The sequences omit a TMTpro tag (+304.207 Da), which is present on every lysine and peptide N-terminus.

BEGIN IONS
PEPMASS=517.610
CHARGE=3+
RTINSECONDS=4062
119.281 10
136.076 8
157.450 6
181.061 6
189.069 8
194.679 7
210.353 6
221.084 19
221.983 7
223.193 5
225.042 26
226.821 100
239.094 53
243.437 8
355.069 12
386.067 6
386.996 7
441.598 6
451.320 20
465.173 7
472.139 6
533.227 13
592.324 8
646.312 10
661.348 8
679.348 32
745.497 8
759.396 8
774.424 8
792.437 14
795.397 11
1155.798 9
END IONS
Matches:
1. MNELLIENDR, probability 60%
2. MNELLLENDR, probability 30%
Mass alone cannot separate the I and L versions.
What each peak is, assuming the first: 533.227 y4+, 646.312 y5+ +I, 759.396 y6+ +L, 679.348 b3+ +MNE

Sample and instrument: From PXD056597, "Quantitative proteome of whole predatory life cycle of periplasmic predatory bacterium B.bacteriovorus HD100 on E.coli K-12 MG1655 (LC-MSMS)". The sample under study is from Bdellovibrio bacteriovorus HD100. Experimental condition: strain: HD100 and K-12 MG1655; material: cell pellet; genotype: wild type; medium: Ca/HEPES buffer. Proteins were digested with trypsin. The mass spectrometer used for acquisition was Orbitrap Fusion Lumos.